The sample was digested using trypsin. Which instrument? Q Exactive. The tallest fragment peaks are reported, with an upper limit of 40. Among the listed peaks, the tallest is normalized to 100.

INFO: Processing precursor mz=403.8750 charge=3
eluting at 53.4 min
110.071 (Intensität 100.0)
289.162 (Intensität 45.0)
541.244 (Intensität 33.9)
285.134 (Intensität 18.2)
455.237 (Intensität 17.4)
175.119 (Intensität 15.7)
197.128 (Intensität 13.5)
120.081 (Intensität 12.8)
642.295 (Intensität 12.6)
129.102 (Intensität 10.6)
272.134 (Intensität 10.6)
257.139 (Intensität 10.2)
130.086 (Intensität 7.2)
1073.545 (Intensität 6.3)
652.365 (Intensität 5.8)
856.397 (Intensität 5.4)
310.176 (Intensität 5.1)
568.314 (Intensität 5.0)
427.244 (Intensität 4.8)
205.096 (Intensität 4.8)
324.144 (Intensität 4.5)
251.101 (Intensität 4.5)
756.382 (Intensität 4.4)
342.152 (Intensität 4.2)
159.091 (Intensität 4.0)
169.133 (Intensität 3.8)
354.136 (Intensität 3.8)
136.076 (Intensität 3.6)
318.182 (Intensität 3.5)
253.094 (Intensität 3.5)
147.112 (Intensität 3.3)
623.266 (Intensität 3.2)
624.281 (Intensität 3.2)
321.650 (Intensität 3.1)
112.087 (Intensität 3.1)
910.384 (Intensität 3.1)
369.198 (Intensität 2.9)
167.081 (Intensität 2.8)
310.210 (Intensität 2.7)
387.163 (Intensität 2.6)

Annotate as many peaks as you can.
110.07 (immonium H) | 289.16 (y2) | 541.24 (y4) | 285.13 (b2) | 455.24 (b4) | 175.12 (y1) | 120.08 (immonium F) | 642.30 (y5) | 272.13 (y2-NH3) | 257.14 (a2) | 568.31 (b5) | 427.24 (a4) | 205.10 (int. FG) | 324.14 (b3-H2O) | 342.15 (b3) | 318.18 (int. FGL) | 253.09 (int. HD) | 624.28 (y5-H2O) | 321.65 (y5^2+) | 112.09 (immonium R-NH3) | 387.16 (y3-NH3)

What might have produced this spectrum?
1) HFGLLTHDNR - 99%

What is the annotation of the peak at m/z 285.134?
m/z 285.134 represents b2, namely the first 2 residues (HF), charge 1+.

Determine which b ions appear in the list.
b2, b3, b4 and b5.

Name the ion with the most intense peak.
m/z 110.071 is immonium H: the immonium ion of histidine.